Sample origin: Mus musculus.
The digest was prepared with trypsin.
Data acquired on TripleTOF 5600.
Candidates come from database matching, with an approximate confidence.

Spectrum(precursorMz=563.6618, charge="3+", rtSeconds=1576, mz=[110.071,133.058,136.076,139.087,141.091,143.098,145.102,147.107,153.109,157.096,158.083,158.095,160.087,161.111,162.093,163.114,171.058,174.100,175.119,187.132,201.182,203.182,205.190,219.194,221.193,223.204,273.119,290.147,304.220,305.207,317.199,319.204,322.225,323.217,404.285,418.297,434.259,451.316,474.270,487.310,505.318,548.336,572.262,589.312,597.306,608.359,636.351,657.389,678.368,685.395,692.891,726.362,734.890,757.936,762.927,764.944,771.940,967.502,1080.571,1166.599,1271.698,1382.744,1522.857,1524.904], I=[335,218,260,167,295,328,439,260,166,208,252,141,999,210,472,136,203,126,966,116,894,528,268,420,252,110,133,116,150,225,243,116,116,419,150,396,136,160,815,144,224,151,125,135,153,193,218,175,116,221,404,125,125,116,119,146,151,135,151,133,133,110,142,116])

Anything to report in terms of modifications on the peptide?
Yes. Present: an iTRAQ 8-plex tag on the N-terminus and an iTRAQ 8-plex tag on K4.

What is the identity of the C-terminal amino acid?
R, arginine.

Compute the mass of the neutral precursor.
1687.964 Da. Working: subtract the proton mass 1.00728 from the m/z, then multiply by 3.

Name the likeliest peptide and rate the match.
(itraq8)-ISYK(itraq8)DALDR
Reliability: probable, 95%

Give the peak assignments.
175.119	y1
290.147	y2
474.270	y4
1271.698	y8
636.351	y8(2+)
418.297	b1
608.359	b5(2+)
757.936	b8(2+)
158.095	y1-NH3
273.119	y2-NH3
572.262	y5-NH3
487.310	b2-H2O
136.076	immonium Y

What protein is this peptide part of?
Plectin (Plec, Q9QXS1), residues 4588 to 4596.

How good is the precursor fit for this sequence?
By calculation the m/z is 563.6646, which means an error of -4.9 ppm.

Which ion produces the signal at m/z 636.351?
m/z 636.351 is labelled y8(2+), which refers to the last 8 residues (SYKDALDR), charge 2+.